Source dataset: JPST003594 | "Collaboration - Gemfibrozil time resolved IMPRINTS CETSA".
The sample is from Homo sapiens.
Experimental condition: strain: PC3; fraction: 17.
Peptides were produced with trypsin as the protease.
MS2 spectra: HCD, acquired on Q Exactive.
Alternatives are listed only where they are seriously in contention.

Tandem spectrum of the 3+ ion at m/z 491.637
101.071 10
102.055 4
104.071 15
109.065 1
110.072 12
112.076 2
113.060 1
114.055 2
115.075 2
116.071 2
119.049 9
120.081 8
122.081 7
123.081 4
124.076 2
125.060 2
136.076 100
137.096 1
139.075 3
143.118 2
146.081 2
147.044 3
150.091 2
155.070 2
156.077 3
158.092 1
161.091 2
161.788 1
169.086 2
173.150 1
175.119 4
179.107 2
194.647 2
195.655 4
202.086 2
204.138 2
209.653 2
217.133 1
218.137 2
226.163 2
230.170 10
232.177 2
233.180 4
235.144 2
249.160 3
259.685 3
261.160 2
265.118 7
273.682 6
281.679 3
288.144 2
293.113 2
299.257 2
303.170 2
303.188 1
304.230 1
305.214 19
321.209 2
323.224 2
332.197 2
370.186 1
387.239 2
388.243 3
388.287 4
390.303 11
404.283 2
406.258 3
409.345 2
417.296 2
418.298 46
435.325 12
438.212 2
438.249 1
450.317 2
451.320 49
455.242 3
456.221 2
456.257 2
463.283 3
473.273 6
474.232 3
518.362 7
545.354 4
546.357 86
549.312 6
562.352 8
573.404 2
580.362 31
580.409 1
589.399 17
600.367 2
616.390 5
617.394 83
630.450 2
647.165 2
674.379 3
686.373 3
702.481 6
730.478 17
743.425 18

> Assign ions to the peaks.
immonium Q 101.071; immonium E 102.055; immonium Y 136.076; y1 2+ 226.163; internal YE-CO 265.118; y2-H2O 2+ 281.679; internal YE 293.113; whole tag 305.214; a1 390.303; b1 418.298; y1 451.320; a2 518.362; b2 546.357; y2-H2O 562.352; y2 580.362; a3 589.399; b3-NH3 600.367; b3 617.394; a4 702.481; b4 730.478; y3 743.425

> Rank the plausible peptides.
[TMTpro]-LQALYEK[TMTpro]
Estimated confidence: 98%
Could also be: n/a

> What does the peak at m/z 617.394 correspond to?
Assignment for m/z 617.394: b3, i.e. the first 3 residues (LQA), charge 1+.

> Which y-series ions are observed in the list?
y1, y2 and y3.

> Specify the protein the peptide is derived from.
L-2-hydroxyglutarate dehydrogenase, mitochondrial (L2HGDH, Q9H9P8), residues 149 to 155.